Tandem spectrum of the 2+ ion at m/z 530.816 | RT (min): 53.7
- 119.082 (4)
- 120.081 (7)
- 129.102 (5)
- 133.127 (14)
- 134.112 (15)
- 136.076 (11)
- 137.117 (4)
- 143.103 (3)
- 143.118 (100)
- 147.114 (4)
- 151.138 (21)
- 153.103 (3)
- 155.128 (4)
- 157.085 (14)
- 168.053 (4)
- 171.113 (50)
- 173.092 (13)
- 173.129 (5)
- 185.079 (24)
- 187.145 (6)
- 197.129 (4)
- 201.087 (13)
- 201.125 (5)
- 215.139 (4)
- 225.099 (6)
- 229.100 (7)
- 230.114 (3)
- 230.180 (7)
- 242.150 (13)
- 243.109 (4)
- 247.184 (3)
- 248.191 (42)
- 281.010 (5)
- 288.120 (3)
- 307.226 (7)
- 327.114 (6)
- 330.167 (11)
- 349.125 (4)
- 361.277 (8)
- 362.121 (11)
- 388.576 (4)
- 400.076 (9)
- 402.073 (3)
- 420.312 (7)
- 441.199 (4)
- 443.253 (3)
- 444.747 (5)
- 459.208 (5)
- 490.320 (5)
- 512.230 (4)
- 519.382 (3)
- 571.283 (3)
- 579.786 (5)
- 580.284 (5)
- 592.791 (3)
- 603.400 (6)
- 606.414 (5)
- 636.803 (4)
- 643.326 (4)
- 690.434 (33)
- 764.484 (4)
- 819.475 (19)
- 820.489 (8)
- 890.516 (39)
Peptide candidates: {"GLAESLELPK[Label:2H(4)]": 0.99}
Chemical formula: C47H77[2H]4N11O16; Calculated mass: 1059.6114 Da; Share of listed intensity explained: 65%; Protein match: Fanconi anemia group E protein (FANCE, Q9HB96); Species: Homo sapiens; Order not fixed by the main ion series: G1-L2
Peaks accounted for: 133.127 [y_1-H2O], 134.112 [y_1-NH3], 143.118 [a_2], 151.138 [y_1], 153.103 [b_2-H2O], 171.113 [b_2], 173.092 [internal AE-CO], 173.129 [internal SL-CO], 201.087 [internal AE], 201.125 [internal SL], 230.180 [y_2-H2O], 242.150 [b_3], 248.191 [y_2], 288.120 [internal AES], 330.167 [internal ESL], 361.277 [y_3], 443.253 [internal SLEL], 459.208 [internal ESLE], 490.320 [y_4], 603.400 [y_5], 690.434 [y_6], 819.475 [y_7], 890.516 [y_8]

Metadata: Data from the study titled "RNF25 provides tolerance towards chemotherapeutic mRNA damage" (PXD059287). Sample origin: Homo sapiens. Recorded for this sample: strain: HAP1; material: cells; dose: 5 µM; time: 4 hours; extract: diGly (ubiquitin remnant) peptide enrichment. Proteins were cut into peptides with trypsin. For these measurements the instrument was Q Exactive Plus and fragmentation was done by HCD.